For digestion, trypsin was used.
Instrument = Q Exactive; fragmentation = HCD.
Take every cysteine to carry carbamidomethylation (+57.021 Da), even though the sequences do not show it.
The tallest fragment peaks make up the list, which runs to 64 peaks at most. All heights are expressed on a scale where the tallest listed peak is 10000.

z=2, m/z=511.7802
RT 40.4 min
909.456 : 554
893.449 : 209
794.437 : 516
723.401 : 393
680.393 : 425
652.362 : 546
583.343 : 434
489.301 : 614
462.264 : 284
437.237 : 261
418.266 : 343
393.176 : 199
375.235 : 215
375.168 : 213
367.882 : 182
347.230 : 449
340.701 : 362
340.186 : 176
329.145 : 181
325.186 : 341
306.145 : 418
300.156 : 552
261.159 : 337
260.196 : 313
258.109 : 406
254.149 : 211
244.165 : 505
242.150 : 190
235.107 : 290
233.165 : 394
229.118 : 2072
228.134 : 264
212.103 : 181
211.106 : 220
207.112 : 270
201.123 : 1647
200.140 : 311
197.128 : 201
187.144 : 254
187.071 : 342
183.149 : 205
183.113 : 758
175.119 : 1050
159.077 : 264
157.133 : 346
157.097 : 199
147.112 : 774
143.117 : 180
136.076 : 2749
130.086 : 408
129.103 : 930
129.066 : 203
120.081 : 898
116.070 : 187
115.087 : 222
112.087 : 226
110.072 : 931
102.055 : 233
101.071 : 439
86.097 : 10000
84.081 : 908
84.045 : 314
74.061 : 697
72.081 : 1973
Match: IDAAYAASLK
Certainty: very high, 99%
Chemical formula: C46H75N11O15
Monoisotopic mass: 1021.5444 Da
Backbone bonds with an ion: 9 of 9
Identified fragments:
84.08,immonium K-NH3
86.10,immonium L/I
129.10,y1-H2O
130.09,y1-NH3
136.08,immonium Y
147.11,y1
159.08,internal AS
187.07,internal DA
201.12,a2
207.11,internal AY-CO
211.11,b2-H2O
229.12,b2
235.11,internal AY
258.11,internal DAA
260.20,y2
300.16,b3
306.15,internal AAY
347.23,y3
393.18,internal YAAS
418.27,y4
489.30,y5
652.36,y6
723.40,y7
794.44,y8
909.46,y9